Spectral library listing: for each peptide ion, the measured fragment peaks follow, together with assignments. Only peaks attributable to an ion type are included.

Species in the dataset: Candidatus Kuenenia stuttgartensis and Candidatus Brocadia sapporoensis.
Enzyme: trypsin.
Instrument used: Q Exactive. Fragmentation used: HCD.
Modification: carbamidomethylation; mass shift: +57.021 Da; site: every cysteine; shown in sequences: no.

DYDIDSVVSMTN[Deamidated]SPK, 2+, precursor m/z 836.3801
129.10 40 = y1-H2O; 130.09 12 = y1-NH3; 136.08 35 = imm Y; 147.11 20 = y1; 157.10 6 = int SP-CO; 169.10 7 = int SV-H2O; 185.09 6 = int SP; 187.11 8 = int SV
201.12 31 = int DI-CO; 226.16 11 = y2-H2O; 229.12 16 = int DI; 244.17 49 = y2; 251.10 100 = a2; 261.09 6 = b2-H2O; 279.10 47 = b2; 284.13 10 = int DSV-H2O
302.14 9 = int DSV; 331.20 35 = y3; 344.15 6 = int DID; 376.12 8 = b3-H2O; 394.13 69 = b3; 446.23 14 = y4; 507.21 6 = b4; 547.28 15 = y5
678.32 9 = y6; 747.34 5 = y7-H2O; 765.35 24 = y7; 846.41 6 = y8-H2O; 864.42 23 = y8; 963.48 7 = y9; 1050.52 7 = y10; 1165.55 16 = y11
Certainty: confident

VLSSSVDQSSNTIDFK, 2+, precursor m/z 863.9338
120.08 13 = imm F; 129.10 46 = y1-H2O; 130.09 22 = y1-NH3; 147.08 9 = int SS-CO; 147.11 25 = y1; 157.06 11 = int SS-H2O; 159.11 13 = int SV-CO; 175.07 6 = int SS
185.17 100 = a2; 187.11 7 = int SV; 201.12 17 = int LS; 213.16 65 = b2; 216.10 8 = int QS; 229.12 6 = int ID; 244.09 35 = int DQ; 262.10 9 = int SSS
282.18 16 = b3-H2O; 294.18 49 = y2; 300.19 13 = b3; 343.16 28 = int VDQ; 369.21 6 = b4-H2O; 390.17 9 = int SSNT; 409.21 30 = y3; 456.25 12 = b5-H2O
522.30 13 = y4; 623.35 15 = y5; 737.39 14 = y6; 824.42 22 = y7; 911.46 33 = y8; 1022.49 11 = y9-NH3; 1039.51 10 = y9; 1154.54 47 = y10
1253.61 11 = y11; 1514.69 16 = y14
Certainty: confident